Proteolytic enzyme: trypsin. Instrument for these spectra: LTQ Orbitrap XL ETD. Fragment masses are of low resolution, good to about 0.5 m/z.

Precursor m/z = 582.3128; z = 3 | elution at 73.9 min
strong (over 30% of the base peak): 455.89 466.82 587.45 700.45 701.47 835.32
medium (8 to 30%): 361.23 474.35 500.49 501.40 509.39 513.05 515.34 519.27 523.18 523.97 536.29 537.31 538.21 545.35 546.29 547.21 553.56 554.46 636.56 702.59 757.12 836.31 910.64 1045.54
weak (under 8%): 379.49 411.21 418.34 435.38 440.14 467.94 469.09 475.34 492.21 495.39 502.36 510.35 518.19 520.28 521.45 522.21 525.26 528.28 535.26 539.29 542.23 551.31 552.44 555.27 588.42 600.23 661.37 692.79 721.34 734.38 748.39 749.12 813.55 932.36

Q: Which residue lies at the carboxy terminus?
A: Lysine, i.e. K.

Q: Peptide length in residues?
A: 15 residues long.

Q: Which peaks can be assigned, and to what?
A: y3 +VDK 361.23, y4 +L 474.35, y5 +L 587.45, y6 +I 700.45, y7 +L 813.55, y8 +P 910.64, y8++ 455.89, y9++ +N 513.05, y13++ 757.12, b6 721.34, b7 +N 835.32, b7++ 418.34, b8 +P 932.36, b8++ 466.82, b9 +L 1045.54, b9++ 523.18, b11++ +IL 636.56, y4 M+1 475.34, y5 M+1 588.42, y6 M+1 701.47, b7 M+1 836.31

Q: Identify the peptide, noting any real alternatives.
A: MTVEMENPLILLVDK 0.99

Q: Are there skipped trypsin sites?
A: Count: 0.

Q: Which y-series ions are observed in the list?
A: y3, y4, y5, y6, y7, y8, y9 and y13.

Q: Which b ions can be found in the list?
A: b6, b7, b8, b9 and b11.